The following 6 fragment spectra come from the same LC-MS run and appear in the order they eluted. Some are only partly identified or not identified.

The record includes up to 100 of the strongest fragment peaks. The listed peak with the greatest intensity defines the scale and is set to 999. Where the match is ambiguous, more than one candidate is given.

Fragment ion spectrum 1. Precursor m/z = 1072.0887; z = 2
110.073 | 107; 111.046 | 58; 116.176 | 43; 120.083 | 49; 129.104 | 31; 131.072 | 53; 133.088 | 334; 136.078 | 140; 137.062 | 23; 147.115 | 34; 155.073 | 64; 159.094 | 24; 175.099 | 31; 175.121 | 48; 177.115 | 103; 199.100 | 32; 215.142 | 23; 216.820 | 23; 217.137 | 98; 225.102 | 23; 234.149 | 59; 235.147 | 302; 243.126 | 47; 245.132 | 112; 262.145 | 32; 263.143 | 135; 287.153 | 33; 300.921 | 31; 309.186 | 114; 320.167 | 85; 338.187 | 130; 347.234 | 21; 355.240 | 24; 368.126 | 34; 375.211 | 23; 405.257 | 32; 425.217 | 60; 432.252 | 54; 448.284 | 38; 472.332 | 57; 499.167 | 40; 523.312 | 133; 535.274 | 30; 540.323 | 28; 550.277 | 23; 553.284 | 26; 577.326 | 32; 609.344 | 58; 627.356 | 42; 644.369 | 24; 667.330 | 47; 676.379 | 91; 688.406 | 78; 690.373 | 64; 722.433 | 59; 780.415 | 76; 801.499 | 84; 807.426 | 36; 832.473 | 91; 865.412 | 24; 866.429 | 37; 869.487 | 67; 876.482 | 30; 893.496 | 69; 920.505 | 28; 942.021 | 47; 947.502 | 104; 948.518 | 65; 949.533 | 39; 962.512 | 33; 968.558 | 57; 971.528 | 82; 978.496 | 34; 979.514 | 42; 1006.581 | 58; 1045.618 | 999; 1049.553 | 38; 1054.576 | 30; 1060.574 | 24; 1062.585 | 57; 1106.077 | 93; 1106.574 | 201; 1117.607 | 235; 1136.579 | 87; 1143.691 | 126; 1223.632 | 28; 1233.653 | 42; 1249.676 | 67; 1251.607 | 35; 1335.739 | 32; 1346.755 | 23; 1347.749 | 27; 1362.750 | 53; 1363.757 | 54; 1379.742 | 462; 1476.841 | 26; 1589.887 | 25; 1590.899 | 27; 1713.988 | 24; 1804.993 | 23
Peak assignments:
- 110.073: imm(H)
- 129.104: y(1)-H2O
- 147.115: y(1)
- 234.149: y(2)
- 338.187: b(3)
- 347.234: y(3)
- 425.217: b(4)
- 448.284: y(4)
- 535.274: b(5)-H2O
- 553.284: b(5)
- 577.326: y(5)
- 667.330: b(6)
- 780.415: b(7)
- 807.426: y(7)
- 876.482: b(8)-NH3
- 893.496: b(8)
- 920.505: y(8)
- 962.512: y(17)-H2O²⁺
- 971.528: y(17)²⁺
- 1006.581: b(9)
- 1049.553: y(9)
- 1062.585: parent-H2O²⁺
- 1136.579: y(10)
- 1249.676: y(11)
- 1335.739: b(12)
- 1362.750: y(12)
- 1363.757: y(12)+i
- 1589.887: y(14)
- 1590.899: y(14)+i
- 1804.993: y(16)
Call: SLHSQNILLSELTEETLSK with an M+1 precursor (uncertain, 50%); or SLHSQNLLLSELTEETLSK with an M+1 precursor (uncertain, 50%)
Mass alone cannot separate the I and L versions.

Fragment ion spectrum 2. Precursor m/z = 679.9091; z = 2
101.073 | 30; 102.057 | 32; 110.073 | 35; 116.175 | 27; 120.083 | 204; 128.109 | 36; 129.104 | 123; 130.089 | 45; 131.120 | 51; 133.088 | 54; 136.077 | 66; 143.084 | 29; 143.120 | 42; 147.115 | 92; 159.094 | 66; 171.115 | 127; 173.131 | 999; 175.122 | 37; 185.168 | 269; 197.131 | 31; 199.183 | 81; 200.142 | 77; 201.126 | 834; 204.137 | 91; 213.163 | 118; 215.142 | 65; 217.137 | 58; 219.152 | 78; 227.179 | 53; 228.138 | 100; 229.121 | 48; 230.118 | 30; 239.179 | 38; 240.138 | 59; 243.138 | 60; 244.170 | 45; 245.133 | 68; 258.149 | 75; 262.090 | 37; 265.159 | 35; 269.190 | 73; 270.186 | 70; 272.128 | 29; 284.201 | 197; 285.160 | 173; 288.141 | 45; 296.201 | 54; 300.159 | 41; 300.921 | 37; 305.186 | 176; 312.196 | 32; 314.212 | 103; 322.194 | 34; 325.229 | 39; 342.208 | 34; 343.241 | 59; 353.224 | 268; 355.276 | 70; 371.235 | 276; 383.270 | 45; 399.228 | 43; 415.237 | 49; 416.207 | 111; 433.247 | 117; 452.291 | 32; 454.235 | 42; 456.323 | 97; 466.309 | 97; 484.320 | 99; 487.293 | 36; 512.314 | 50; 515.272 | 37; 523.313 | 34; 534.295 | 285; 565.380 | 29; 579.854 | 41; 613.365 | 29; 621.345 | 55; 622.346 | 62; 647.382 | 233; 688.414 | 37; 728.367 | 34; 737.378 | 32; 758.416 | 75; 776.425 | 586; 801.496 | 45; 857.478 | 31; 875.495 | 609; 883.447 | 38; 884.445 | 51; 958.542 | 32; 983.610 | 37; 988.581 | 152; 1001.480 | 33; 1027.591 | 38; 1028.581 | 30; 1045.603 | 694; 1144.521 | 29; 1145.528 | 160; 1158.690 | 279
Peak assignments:
- 101.073: imm(Q)
- 102.057: imm(E)
- 129.104: y(1)-H2O
- 130.089: y(1)-NH3
- 143.120: int IG-CO
- 147.115: y(1)
- 171.115: int IG
- 173.131: a(2)
- 185.168: int LV-CO
- 197.131: int LT-H2O
- 199.183: int II-CO
- 201.126: b(2)
- 204.137: y(2)
- 213.163: int LV
- 215.142: int LT
- 227.179: int II
- 229.121: int VE
- 230.118: int TQ
- 243.138: int EL
- 270.186: int GLV
- 284.201: int IIG
- 296.201: b(3)-H2O
- 305.186: y(3)
- 314.212: b(3)
- 342.208: int LVE
- 343.241: a(4)
- 353.224: b(4)-H2O
- 371.235: b(4)
- 383.270: int IGLV
- 399.228: int GLVE
- 415.237: y(4)-H2O
- 433.247: y(4)
- 456.323: a(5)
- 466.309: b(5)-H2O
- 484.320: b(5)
- 534.295: y(5)
- 565.380: b(6)-H2O
- 579.854: y(11)²⁺
- 647.382: y(6)
- 758.416: y(7)-H2O
- 776.425: y(7)
- 857.478: y(8)-H2O
- 875.495: y(8)
- 988.581: y(9)
- 1027.591: y(10)-H2O
- 1028.581: y(10)-NH3
- 1045.603: y(10)
- 1158.690: y(11)
Call: SIIGLVELTQTGK (secure, 99%)
Theoretical neutral mass: 1357.7817 Da | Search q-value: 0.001

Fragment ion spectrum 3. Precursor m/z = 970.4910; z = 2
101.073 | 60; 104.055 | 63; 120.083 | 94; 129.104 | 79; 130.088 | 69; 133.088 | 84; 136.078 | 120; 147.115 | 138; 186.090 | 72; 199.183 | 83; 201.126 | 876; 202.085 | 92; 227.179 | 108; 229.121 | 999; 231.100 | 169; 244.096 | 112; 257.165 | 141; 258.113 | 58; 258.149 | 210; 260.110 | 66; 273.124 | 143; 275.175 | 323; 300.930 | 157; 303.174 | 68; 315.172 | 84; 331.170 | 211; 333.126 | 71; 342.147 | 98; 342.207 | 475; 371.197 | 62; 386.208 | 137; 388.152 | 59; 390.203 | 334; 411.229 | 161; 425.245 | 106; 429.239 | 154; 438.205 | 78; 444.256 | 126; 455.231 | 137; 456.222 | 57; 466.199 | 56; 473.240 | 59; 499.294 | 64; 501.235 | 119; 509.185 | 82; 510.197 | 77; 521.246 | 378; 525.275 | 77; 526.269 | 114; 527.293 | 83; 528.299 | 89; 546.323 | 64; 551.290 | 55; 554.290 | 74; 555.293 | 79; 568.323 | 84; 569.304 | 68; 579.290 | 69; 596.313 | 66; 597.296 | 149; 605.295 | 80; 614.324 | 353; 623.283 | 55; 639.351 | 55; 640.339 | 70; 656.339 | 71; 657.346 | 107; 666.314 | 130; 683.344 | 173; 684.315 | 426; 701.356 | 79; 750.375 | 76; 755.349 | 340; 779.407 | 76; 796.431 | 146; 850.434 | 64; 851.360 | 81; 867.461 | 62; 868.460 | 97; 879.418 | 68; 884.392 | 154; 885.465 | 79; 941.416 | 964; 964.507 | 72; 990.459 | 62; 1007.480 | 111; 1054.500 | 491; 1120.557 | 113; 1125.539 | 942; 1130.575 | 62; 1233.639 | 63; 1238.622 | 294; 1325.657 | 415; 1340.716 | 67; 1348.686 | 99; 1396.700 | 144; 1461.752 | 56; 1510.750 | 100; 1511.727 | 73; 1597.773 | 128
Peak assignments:
- 101.073: imm(Q)
- 104.055: imm(M)
- 129.104: y(1)-H2O
- 130.088: y(1)-NH3
- 136.078: imm(Y)
- 147.115: y(1)
- 186.090: int NA
- 199.183: int IL-CO
- 201.126: a(2)
- 202.085: int SN
- 227.179: int IL
- 229.121: b(2)
- 244.096: int DQ
- 257.165: y(2)-H2O
- 258.113: int GEA
- 258.149: y(2)-NH3
- 273.124: int SNA
- 275.175: y(2)
- 315.172: int LSN
- 342.207: b(3)
- 371.197: int ALGE
- 386.208: int LSNA
- 390.203: y(3)
- 411.229: b(4)-H2O
- 429.239: b(4)
- 521.246: y(4)
- 525.275: b(5)-H2O
- 596.313: b(6)-H2O
- 597.296: b(6)-NH3
- 614.324: b(6)
- 683.344: b(7)-H2O
- 684.315: y(5)
- 701.356: b(7)
- 755.349: y(6)
- 796.431: b(8)-H2O
- 867.461: b(9)-H2O
- 868.460: b(9)-NH3
- 884.392: y(7)
- 941.416: y(8)
- 1054.500: y(9)
- 1125.539: y(10)
- 1238.622: y(11)
- 1325.657: y(12)
- 1396.700: y(13)
- 1510.750: y(14)
- 1597.773: y(15)
Call: DILSNASIALGEAYMDQK with an M+1 precursor (secure, 99%)
Theoretical neutral mass: 1937.9404 Da | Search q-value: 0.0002

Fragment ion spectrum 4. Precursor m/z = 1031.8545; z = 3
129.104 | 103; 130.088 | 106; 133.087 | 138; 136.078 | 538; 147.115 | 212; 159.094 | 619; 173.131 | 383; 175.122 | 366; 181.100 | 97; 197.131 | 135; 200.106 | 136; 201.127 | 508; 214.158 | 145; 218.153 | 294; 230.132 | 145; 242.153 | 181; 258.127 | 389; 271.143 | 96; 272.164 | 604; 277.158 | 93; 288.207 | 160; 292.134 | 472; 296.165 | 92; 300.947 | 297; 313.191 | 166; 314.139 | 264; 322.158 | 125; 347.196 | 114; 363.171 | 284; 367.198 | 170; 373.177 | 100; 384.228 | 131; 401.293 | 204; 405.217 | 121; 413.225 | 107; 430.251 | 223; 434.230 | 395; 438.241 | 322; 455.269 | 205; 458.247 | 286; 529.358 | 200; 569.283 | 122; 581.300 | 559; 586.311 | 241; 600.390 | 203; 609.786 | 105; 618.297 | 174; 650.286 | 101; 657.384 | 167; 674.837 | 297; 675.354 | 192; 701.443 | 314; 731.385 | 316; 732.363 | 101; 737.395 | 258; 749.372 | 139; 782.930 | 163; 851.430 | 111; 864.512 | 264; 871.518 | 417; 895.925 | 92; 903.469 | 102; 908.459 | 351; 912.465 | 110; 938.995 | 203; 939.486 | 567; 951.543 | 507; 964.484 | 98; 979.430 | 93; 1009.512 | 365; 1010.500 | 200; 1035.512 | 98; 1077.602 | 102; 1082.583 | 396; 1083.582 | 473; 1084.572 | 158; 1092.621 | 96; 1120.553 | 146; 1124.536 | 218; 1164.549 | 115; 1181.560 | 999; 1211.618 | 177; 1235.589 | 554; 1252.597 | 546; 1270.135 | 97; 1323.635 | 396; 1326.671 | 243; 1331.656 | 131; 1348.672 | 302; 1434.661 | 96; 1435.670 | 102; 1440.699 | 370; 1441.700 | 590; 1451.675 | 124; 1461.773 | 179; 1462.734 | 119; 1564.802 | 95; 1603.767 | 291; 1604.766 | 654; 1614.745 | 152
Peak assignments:
- 129.104: y(1)-H2O
- 130.088: y(1)-NH3
- 136.078: imm(Y)
- 147.115: y(1)
- 200.106: int AAG
- 201.127: y(2)-NH3
- 214.158: a(2)
- 218.153: y(2)
- 242.153: b(2)
- 271.143: int QAA
- 296.165: b(3)-NH3
- 313.191: b(3)
- 347.196: y(3)
- 363.171: int YQA
- 367.198: b(4)-NH3
- 373.177: int SGID
- 384.228: b(4)
- 405.217: int IYQ
- 434.230: y(4)
- 438.241: b(5)-NH3
- 455.269: b(5)
- 581.300: y(5)
- 737.395: y(7)
- 851.430: y(8)
- 908.459: y(9)
- 912.465: y(18)-NH3²⁺
- 1009.512: y(10)
- 1124.536: y(11)
- 1181.560: y(12)
- 1252.597: y(13)
- 1323.635: y(14)
- 1434.661: y(15)-NH3
- 1435.670: y(15)-NH3+i
Call: QLAAAM[Oxidation]YNSGIDIIYQAAGDTGNGVFSEAK with an M+2 precursor (favoured, 80%); or QLAAAM[Oxidation]YN[Deamidated]SGIDIIYQAAGDTGNGVFSEAK with an M+1 precursor (outside chance, 5%)
Either deamidation, or the instrument picked a heavier isotope.

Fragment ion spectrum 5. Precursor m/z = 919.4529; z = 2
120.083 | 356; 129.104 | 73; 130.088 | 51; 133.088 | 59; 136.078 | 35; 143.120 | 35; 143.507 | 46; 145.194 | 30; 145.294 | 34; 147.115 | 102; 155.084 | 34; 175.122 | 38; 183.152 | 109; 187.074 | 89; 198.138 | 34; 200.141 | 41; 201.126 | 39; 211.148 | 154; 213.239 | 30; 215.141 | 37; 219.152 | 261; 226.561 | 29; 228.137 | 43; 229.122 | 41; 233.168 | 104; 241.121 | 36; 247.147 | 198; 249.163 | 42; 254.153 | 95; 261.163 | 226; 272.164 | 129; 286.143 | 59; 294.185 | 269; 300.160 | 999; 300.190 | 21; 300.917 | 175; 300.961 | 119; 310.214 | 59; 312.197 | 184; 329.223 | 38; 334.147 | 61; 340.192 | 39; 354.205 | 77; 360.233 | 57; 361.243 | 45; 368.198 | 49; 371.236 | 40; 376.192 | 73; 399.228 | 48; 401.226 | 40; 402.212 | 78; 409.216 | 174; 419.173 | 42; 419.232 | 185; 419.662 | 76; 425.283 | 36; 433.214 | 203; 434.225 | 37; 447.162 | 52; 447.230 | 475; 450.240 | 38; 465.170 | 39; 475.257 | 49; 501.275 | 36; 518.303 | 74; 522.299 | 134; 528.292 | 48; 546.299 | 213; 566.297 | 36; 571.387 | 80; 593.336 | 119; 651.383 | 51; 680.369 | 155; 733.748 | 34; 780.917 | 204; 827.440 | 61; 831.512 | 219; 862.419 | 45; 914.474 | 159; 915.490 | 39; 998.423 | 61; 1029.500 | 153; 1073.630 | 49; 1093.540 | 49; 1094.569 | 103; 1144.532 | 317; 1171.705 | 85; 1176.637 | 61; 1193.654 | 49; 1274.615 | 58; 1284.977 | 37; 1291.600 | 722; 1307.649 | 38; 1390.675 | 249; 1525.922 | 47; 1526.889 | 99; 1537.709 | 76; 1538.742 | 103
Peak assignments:
- 120.083: imm(F)
- 129.104: y(1)-H2O
- 130.088: y(1)-NH3
- 147.115: y(1)
- 187.074: b(2)
- 201.126: int DI-CO
- 219.152: int FV-CO
- 229.122: int DI
- 233.168: int IF-CO
- 247.147: int FV
- 261.163: int IF
- 272.164: a(3)
- 294.185: y(2)
- 300.160: b(3)
- 360.233: int IFV
- 376.192: int DIF
- 409.216: y(3)
- 419.232: a(4)
- 447.230: b(4)
- 465.170: int FDDS
- 475.257: int DIFV
- 518.303: a(5)
- 522.299: y(4)
- 528.292: b(5)-H2O
- 546.299: b(5)
- 593.336: y(5)
- 680.369: y(6)
- 827.440: y(7)
- 914.474: y(8)
- 1029.500: y(9)
- 1144.532: y(10)
- 1291.600: y(11)
- 1390.675: y(12)
Call: ADIFVFDDSFSALDFK with an M+1 precursor (secure, 99%)
Theoretical neutral mass: 1835.8618 Da | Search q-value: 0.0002

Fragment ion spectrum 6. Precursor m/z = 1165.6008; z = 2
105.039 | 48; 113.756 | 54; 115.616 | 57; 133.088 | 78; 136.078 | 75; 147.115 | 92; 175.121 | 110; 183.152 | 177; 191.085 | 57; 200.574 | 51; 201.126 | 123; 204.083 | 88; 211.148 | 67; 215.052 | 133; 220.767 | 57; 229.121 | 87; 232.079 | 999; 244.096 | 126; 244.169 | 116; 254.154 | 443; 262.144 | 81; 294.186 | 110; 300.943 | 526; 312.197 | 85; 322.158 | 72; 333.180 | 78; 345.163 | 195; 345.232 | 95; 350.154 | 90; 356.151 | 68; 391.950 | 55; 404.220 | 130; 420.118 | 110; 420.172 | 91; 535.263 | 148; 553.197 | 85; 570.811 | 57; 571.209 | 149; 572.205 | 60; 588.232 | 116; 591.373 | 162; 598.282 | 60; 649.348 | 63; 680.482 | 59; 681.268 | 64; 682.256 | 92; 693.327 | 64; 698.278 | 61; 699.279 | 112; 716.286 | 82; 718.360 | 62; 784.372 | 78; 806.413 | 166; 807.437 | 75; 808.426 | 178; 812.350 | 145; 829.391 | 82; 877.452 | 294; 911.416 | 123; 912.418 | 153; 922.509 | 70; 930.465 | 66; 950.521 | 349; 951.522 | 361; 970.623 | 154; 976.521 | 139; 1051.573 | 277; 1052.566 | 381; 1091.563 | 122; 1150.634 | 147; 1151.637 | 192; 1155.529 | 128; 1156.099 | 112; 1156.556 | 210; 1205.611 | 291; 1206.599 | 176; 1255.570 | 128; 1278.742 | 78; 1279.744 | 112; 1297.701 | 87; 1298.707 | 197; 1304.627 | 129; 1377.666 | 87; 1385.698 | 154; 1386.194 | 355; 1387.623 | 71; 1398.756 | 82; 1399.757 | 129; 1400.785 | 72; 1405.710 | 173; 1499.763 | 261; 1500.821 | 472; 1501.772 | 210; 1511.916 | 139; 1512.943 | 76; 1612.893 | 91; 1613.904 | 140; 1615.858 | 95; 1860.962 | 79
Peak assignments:
- 175.121: y(1)
- 244.096: b(2)
- 345.232: y(3)
- 571.209: b(5)-NH3
- 588.232: b(5)
- 591.373: y(5)
- 649.348: y(11)²⁺
- 698.278: b(6)-H2O
- 699.279: b(6)-H2O+i
- 716.286: b(6)
- 812.350: b(7)-NH3
- 829.391: b(7)
- 912.418: b(8)-H2O
- 950.521: y(8)
- 951.522: y(8)+i
- 1051.573: y(9)
- 1091.563: y(19)-H2O²⁺
- 1150.634: y(10)
- 1151.637: y(10)+i
- 1297.701: y(11)
- 1298.707: y(11)+i
- 1398.756: y(12)
- 1399.757: y(12)+i
- 1612.893: y(14)
- 1613.904: y(14)+i
Call: QDENTQITTFVTPFDFVGIR with an M+2 precursor (secure, 99%)
Theoretical neutral mass: 2327.1434 Da | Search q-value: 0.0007

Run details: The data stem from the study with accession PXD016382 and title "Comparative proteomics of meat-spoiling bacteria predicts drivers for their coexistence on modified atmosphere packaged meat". Conditions of this sample: material: bacterial cells; medium: meat simulation medium; time: exponential growth phase. Digested with trypsin. Instrument: Q Exactive HF-X (fragmentation by HCD).